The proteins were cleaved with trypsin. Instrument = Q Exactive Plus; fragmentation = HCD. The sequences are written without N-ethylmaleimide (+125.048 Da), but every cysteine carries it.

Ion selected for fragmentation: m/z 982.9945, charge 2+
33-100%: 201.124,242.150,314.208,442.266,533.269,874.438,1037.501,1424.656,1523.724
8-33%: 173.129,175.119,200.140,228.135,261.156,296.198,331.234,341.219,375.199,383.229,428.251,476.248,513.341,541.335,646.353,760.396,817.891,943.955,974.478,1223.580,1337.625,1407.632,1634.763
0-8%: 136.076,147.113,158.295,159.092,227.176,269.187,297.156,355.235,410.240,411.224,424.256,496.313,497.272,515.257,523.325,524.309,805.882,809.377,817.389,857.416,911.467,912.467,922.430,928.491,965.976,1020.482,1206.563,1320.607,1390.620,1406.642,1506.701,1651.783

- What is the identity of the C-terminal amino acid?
  K, that is, lysine.

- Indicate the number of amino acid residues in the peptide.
  Residue count: 17.

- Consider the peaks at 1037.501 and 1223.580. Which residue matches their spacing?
  Observed difference: 186.079. Matching residue: tryptophan (W). Residue mass: 186.079.

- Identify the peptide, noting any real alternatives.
  1. SLLQVSNWYNNLGTNNK - 99%

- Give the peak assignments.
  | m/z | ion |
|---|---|
| 136.076 | imm(Y) |
| 147.113 | y1 |
| 159.092 | imm(W) |
| 173.129 | a2 |
| 200.140 | int QV-CO |
| 201.124 | b2 |
| 227.176 | int LL |
| 228.135 | int QV |
| 242.150 | int LQ |
| 261.156 | y2 |
| 296.198 | b3-H2O |
| 314.208 | b3 |
| 341.219 | int LQV |
| 355.235 | int LLQ |
| 375.199 | y3 |
| 424.256 | b4-H2O |
| 428.251 | int LQVS |
| 442.266 | b4 |
| 476.248 | y4 |
| 513.341 | a5 |
| 515.257 | y5-H2O |
| 523.325 | b5-H2O |
| 524.309 | b5-NH3 |
| 533.269 | y5 |
| 541.335 | b5 |
| 646.353 | y6 |
| 760.396 | y7 |
| 817.389 | y14-H2O^2+ |
| 817.891 | y14-H2O^2+ iso1 |
| 857.416 | y8-NH3 |
| 874.438 | y8 |
| 911.467 | b8-NH3 |
| 912.467 | b8-NH3 iso1 |
| 928.491 | b8 |
| 974.478 | precursor-NH3^2+ |
| 1020.482 | y9-NH3 |
| 1037.501 | y9 |
| 1206.563 | y10-NH3 |
| 1223.580 | y10 |
| 1320.607 | y11-NH3 |
| 1337.625 | y11 |
| 1406.642 | y12-H2O |
| 1407.632 | y12-NH3 |
| 1424.656 | y12 |
| 1506.701 | y13-NH3 |
| 1523.724 | y13 |
| 1634.763 | y14-NH3 |
| 1651.783 | y14 |

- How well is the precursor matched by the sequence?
  Expected m/z 982.9949; deviation -0.4 ppm.

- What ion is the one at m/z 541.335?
  m/z 541.335 is due to b5, that is, the first 5 residues (SLLQV), charge 1+.

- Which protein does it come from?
  Protein suppressor of sable (su(sable), P22293), residues 1065 to 1081.

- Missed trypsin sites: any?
  It has none.